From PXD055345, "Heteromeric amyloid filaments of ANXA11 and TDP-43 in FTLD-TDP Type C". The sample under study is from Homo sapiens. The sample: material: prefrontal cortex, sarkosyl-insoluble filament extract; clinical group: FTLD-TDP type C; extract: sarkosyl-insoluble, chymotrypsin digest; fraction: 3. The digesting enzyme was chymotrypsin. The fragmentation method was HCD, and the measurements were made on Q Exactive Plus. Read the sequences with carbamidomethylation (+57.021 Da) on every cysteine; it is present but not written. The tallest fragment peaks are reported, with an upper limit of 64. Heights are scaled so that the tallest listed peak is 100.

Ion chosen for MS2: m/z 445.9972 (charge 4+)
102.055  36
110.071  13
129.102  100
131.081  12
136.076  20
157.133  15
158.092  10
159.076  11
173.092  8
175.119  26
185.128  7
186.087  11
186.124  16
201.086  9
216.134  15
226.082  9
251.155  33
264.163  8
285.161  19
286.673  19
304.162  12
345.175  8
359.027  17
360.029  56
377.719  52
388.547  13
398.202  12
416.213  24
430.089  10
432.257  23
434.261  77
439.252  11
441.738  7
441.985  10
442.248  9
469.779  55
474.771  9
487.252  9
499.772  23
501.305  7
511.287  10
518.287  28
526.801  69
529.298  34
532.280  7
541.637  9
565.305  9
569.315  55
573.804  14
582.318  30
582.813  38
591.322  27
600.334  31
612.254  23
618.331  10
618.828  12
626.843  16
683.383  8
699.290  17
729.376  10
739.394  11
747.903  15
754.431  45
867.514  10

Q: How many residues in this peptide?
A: 16 residues.

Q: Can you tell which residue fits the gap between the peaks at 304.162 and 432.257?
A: The match is lysine (K): gap 128.095, residue mass 128.095.

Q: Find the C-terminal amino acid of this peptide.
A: It is arginine (R).

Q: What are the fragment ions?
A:
ion	m/z
imm. E	102.055
imm. H	110.071
a2	131.081
int(IA-CO)	157.133
y1-NH3	158.092
b2	159.076
int(AE-CO)	173.092
y1	175.119
int(IA)	185.128
int(NA)	186.087
int(GK)	186.124
int(AE)	201.086
int(SK)	216.134
y4++	285.161
y2	304.162
int(SKE)	345.175
y6++	377.719
b4-H2O	398.202
b4	416.213
y3	432.257
y7++	434.261
precursor-NH3++++	441.738
precursor-NH3++++ isotope	441.985
y8++	469.779
a5	501.305
b5-H2O	511.287
y9-NH3++	518.287
y9++	526.801
b5	529.298
y14+++	541.637
y4	569.315
b6-H2O	582.318
y10-NH3++	582.813
y10++	591.322
b6	600.334
y11-NH3++	618.331
y11-NH3++ isotope	618.828
y11++	626.843
y12++	683.383
b7	729.376
y13-NH3++	739.394
y13++	747.903
y6	754.431
y7	867.514

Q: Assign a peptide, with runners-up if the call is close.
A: ASKEIAENALGKHKER - confident, 99%